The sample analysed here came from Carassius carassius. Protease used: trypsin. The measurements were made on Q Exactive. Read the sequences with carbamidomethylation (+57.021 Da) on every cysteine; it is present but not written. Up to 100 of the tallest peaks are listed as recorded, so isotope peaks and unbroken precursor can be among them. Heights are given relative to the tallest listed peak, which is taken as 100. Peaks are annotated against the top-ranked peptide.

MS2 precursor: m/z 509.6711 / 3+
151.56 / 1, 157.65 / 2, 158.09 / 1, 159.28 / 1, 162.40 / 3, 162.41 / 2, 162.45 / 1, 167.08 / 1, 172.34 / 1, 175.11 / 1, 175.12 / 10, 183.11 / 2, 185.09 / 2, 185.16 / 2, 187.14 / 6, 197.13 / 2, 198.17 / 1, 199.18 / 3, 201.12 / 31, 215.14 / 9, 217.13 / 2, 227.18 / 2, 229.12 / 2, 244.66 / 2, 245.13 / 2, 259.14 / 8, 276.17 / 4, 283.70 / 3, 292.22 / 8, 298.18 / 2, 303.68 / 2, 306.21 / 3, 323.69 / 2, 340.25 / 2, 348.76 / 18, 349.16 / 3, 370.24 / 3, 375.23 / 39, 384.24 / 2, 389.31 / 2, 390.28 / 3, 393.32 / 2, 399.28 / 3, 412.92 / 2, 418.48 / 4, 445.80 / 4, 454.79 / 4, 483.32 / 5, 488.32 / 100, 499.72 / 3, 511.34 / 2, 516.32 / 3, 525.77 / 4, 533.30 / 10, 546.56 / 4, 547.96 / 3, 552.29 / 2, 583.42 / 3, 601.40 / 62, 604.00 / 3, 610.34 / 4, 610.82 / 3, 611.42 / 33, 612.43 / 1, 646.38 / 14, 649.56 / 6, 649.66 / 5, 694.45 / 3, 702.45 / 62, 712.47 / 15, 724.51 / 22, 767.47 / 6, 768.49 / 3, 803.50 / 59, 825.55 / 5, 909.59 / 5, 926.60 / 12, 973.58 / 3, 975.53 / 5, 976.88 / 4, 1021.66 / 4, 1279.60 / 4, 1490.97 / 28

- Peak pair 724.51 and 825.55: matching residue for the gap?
  The spacing comes out at 101.04. That corresponds to threonine (T), residue mass 101.05.

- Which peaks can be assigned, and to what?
  175.12 y1 +R
276.17 y2 +T
375.23 y3 +V
488.32 y4 +L
244.66 y4^2
601.40 y5 +L
702.45 y6 +T
803.50 y7 +T
611.42 b6
306.21 b6^2
724.51 b7 +L
825.55 b8 +T
926.60 b9 +T
158.09 y1-NH3
259.14 y2-NH3
454.79 b9-H2O^2
511.34 b10-H2O^2
183.11 int. VT-H2O
187.14 int. LT-CO
197.13 int. LT-H2O
199.18 int. IL-CO
201.12 int. VT
215.14 int. LT
227.18 int. IL
370.24 int. LKGA
612.43 b6 M+1

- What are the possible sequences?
  KLKGAILTTLLVTR (confident)

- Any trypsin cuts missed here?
  Uncut after K1 and K3; total 2.

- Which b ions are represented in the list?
  b6, b7, b8 and b9.

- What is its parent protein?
  calcium/calmodulin-dependent protein kinase (LOC113105940, A0A6P6PS94, Carassius auratus), residues 298 to 311; number of other genes with the same peptide: 1.